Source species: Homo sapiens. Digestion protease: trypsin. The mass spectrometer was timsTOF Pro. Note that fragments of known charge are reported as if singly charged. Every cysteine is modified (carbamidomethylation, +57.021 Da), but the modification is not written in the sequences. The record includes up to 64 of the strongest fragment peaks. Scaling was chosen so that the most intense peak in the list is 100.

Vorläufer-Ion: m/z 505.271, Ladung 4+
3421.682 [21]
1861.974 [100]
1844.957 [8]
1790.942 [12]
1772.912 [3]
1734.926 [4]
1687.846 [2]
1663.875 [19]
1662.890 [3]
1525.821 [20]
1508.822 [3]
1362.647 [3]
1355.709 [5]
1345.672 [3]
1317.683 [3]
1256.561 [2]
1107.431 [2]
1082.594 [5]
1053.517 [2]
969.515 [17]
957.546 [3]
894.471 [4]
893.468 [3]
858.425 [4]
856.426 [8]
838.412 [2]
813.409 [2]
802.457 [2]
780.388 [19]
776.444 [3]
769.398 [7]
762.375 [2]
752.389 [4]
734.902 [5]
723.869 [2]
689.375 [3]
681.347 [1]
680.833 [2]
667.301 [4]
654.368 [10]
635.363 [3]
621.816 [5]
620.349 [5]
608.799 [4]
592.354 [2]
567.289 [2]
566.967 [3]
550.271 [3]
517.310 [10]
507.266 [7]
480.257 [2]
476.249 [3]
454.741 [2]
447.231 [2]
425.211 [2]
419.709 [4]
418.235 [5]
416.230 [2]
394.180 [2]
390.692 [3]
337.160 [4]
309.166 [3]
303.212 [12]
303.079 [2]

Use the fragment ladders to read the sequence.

Precursor record: m/z 505.271 | charge 4+ | neutral mass 2017.055 Da.

y series, C-terminal end first, starting from the mass of water plus a proton (19.018):
y2 303.212: +284.194 = a mass that would fit K + R
y3 418.235: +115.023 = D
y4 517.310: +99.075 = V
y5 654.368: +137.058 = H
y6 769.398: +115.030 = D
y7 856.426: +87.028 = S
y8 969.515: +113.089 = L/I
y9 1082.594: +113.079 = L/I
y11 1355.709: +273.115 = a mass that would fit C(+57.02) + L/I, or S + W
y13 1525.821: +170.112 = a mass that would fit A + V, or G + L/I
y14 1662.890: +137.069 = H
y? 1790.942: +128.052 = a mass that would fit Q, or A + G
y? 1861.974: +71.032 = A
Last y ion to whole peptide (MH+): 156.09 = a mass that would fit R, or G + V

The b series goes from the N-terminus, and its starting value is a proton (1.007):
b? 550.271: +549.264 = a stretch of undetermined residues
b? 776.444: +226.173 = a mass that would fit L/I + L/I

The complement of y 1525.821 lies 57.02 from b 550.271: G
The complement of y 1355.709 lies 113.09 from b 550.271: L/I
The complement of y 1355.709 lies 113.08 from b 776.444: L/I
The complement of y 1082.594 lies 160.03 from b 776.444: C(+57.02)

What the steps support is (156.09 Da)A(128.052 Da)HGLLCLLSDHVD(284.194 Da); they leave the rest open. Mass does not tell L from I, so L stands for either.

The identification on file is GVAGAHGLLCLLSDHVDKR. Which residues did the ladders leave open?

GV weighs 156.090, for the gap of 156.09.
GA weighs 128.059, for the gap of 128.052.
KR weighs 284.196, for the gap of 284.194.
Whole peptide: calculated 2017.053 Da, measured 2017.055.

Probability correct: 99%
Matched peaks: 303.212 is y2, 418.235 is y3, 517.310 is y4, 654.368 is y5, 769.398 is y6, 856.426 is y7, 969.515 is y8, 1082.594 is y9, 621.816 is y10++, 1355.709 is y11, 734.902 is y12++, 1525.821 is y13, 1662.890 is y14, 1790.942 is y16, 1861.974 is y17, 550.271 is b7, 776.444 is b9, 858.425 is b17++, 838.412 is y7-H2O, 419.709 is y7-H2O++, 476.249 is y8-H2O++, 1772.912 is y16-H2O, 1844.957 is y17-NH3, 337.160 is int(AGAH), 480.257 is int(HVDK)